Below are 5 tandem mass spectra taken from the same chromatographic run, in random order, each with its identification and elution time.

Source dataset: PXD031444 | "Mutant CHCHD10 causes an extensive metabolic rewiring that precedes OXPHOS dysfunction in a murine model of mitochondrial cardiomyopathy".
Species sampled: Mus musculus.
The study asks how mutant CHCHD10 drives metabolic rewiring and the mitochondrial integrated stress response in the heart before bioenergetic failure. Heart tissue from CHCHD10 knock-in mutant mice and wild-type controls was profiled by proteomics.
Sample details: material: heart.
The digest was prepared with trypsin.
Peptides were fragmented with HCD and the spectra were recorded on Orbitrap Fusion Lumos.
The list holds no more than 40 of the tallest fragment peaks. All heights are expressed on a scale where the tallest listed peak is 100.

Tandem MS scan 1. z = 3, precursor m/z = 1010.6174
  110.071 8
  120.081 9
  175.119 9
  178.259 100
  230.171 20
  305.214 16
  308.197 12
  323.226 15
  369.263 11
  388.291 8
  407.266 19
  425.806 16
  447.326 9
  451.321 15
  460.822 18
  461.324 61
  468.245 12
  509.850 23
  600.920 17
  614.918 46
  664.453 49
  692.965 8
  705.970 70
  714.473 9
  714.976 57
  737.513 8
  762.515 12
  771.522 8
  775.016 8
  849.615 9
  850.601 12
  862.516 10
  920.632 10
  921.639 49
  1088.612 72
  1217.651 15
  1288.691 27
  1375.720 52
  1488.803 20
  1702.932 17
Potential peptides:
1. [+304.2071]-K[+304.2071]LAPPLVTLLSAEPELQYVALR (99%)
Ions assigned:
  175.12 y1
  862.52 y7
  1088.61 y9
  1217.65 y10
  1288.69 y11
  1375.72 y12
  1488.80 y13
  1702.93 y15
  737.51 b1
  369.26 b1^2
  850.60 b2
  425.81 b2^2
  921.64 b3
  461.32 b3^2
  509.85 b4^2
  614.92 b6^2
  664.45 b7^2
  714.98 b8^2
  771.52 b9^2
  705.97 b8-H2O^2
  762.52 b9-H2O^2
  308.20 internal PPL
  407.27 internal PPLV
  468.25 internal PELQ
  305.21 whole tag
tR = 119.0 min

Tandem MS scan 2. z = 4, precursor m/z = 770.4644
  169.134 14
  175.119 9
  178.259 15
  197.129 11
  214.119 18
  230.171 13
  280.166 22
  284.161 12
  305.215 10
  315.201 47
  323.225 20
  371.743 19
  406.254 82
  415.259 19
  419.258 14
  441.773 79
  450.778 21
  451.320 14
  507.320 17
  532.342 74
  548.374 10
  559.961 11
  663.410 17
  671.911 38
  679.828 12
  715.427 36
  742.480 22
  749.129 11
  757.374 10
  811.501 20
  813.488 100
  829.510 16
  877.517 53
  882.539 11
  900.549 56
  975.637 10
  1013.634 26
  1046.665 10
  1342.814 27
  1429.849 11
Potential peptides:
1. [+304.2071]-NLPISALVNVGAPVSPAQAGLPTRK[+304.2071] (99%)
Ions assigned:
  451.32 y1
  975.64 y6
  1046.67 y7
  1342.81 y10
  671.91 y10^2
  1429.85 y11
  715.43 y11^2
  813.49 y13^2
  877.52 y15^2
  419.26 b1
  532.34 b2
  742.48 b4
  829.51 b5
  900.55 b6
  1013.63 b7
  811.50 b5-H2O
  882.54 b6-H2O
  169.13 internal PV-CO
  197.13 internal PV
  214.12 internal VN
  284.16 internal PVS
  305.22 whole tag
tR = 87.0 min

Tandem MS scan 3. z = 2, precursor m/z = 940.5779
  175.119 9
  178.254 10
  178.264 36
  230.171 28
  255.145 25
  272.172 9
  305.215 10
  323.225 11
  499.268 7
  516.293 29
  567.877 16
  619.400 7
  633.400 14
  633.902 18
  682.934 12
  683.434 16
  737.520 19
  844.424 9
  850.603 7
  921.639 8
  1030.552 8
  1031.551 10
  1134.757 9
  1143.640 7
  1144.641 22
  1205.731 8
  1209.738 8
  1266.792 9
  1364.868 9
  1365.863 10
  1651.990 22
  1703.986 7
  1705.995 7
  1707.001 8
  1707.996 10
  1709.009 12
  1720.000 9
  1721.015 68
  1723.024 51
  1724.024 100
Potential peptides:
1. [+304.2071]-K[+304.2071]LAVNMVPFPR (99%)
Ions assigned:
  175.12 y1
  272.17 y2
  516.29 y4
  1030.55 y9
  1143.64 y10
  737.52 b1
  850.60 b2
  921.64 b3
  1134.76 b5
  567.88 b5^2
  633.40 b6^2
  1364.87 b7
  682.93 b7^2
  255.15 y2-NH3
  499.27 y4-NH3
  305.22 whole tag
  633.90 b6^2 isotope
  683.43 b7^2 isotope
  1031.55 y9 isotope
  1365.86 b7 isotope
tR = 69.5 min

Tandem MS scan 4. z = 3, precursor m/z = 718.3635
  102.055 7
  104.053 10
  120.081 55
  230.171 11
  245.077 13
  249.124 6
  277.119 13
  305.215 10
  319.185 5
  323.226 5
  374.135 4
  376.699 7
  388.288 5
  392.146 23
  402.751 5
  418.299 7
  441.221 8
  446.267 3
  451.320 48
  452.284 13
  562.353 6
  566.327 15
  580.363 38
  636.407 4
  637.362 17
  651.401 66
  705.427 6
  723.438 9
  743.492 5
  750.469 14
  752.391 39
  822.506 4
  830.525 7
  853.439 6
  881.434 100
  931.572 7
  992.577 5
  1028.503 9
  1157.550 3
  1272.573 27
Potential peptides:
1. [+304.2071]-FNADEFEDMVAEK[+304.2071] (99%)
Ions assigned:
  451.32 y1
  580.36 y2
  651.40 y3
  750.47 y4
  452.28 b1
  566.33 b2
  637.36 b3
  752.39 b4
  881.43 b5
  1028.50 b6
  1157.55 b7
  1272.57 b8
  562.35 y2-H2O
  853.44 a5
  245.08 internal DE
  249.12 internal EF-CO
  277.12 internal EF
  374.14 internal DEF-H2O
  392.15 internal DEF
  102.06 immonium E
  104.05 immonium M
  120.08 immonium F
  305.22 whole tag
tR = 86.6 min

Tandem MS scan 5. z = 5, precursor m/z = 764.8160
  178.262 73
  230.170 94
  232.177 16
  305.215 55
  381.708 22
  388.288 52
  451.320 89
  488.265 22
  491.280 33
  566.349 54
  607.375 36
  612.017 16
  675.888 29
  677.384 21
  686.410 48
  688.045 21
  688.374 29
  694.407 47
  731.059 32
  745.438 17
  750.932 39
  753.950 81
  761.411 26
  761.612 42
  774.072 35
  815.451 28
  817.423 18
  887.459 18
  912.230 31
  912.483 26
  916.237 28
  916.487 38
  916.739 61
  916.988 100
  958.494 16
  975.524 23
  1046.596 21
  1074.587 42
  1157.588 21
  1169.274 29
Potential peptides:
1. [+304.2071]-ADRDAAAVK[+304.2071]PTENNEEESASK[+304.2071]QDK[+304.2071] (99%)
Ions assigned:
  451.32 y1
  566.35 y2
  694.41 y3
  607.38 y5^2
  686.41 y7^2
  750.93 y8^2
  815.45 y9^2
  1157.59 y15^2
  491.28 b2
  381.71 b4^2
  975.52 b7
  488.27 b7^2
  1074.59 b8
  753.95 b9^2
  612.02 b12^3
  688.05 b14^3
  731.06 b15^3
  774.07 b16^3
  677.38 y3-NH3
  887.46 b6-NH3
  958.49 b7-NH3
  745.44 b9-NH3^2
  1046.60 a8
  761.41 precursor-NH3^5
  305.22 whole tag
  688.37 b14^3 isotope
  761.61 precursor-NH3^5 isotope
tR = 25.4 min